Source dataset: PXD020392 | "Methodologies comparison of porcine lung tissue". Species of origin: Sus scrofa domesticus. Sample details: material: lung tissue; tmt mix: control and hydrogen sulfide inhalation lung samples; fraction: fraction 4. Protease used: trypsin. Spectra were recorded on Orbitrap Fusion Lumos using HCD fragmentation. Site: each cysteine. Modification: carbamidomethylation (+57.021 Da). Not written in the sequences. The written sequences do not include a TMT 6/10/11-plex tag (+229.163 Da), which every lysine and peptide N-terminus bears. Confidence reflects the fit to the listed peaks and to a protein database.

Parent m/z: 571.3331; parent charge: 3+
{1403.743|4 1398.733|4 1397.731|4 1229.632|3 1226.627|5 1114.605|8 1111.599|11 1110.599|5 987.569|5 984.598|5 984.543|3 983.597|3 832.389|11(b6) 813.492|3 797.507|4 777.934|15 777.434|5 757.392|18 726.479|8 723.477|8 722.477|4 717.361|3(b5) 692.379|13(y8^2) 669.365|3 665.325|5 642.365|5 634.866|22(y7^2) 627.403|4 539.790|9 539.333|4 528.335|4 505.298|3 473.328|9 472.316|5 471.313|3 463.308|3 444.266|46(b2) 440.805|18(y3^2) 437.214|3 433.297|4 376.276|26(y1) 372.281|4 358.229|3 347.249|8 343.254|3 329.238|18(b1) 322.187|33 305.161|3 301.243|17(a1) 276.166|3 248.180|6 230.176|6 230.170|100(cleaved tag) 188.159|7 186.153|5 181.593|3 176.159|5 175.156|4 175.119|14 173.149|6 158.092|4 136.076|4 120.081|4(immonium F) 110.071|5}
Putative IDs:
* VDGSEDFKK	very strong
Formula: C68[13C]12H129N14[15N]3O23
Monoisotopic mass: 1710.9761 Da
Intensity explained: 47%
Bonds covered: 5 of 8
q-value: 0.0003
Protein match: Fibrinogen gamma chain (FGG, A0A8D1JIK3)
Residues: 225-233
Protein's organism: Sus scrofa